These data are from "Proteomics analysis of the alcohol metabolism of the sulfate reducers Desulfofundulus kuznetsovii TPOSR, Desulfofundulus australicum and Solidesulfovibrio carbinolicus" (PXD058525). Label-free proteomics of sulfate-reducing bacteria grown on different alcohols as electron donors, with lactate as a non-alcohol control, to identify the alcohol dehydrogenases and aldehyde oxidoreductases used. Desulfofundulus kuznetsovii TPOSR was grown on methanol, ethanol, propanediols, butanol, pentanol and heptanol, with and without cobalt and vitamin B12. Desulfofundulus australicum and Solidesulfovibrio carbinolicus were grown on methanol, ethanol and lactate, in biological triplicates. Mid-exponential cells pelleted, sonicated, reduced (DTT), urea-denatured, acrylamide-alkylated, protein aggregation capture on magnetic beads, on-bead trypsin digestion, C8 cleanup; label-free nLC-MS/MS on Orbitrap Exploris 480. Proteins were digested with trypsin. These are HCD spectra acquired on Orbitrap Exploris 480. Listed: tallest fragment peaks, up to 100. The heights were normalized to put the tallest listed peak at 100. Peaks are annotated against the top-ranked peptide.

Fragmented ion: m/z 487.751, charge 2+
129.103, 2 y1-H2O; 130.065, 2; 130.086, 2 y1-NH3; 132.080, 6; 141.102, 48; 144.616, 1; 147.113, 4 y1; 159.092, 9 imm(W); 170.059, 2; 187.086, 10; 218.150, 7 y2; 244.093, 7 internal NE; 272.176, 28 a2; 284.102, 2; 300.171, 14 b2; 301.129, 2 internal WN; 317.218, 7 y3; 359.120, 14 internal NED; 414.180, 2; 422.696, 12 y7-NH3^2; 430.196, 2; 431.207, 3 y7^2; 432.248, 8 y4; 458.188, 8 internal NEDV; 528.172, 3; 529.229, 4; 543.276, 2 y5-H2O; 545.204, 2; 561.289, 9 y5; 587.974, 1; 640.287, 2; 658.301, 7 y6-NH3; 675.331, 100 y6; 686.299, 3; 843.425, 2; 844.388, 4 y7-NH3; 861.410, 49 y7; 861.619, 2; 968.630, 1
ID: LWNEDVAK (confidence 0.99)
Bond coverage: 7 of 7
Measured neutral mass: 973.487 Da
Cleavage: one end was not made by the enzyme
Order not fixed by the main ion series: none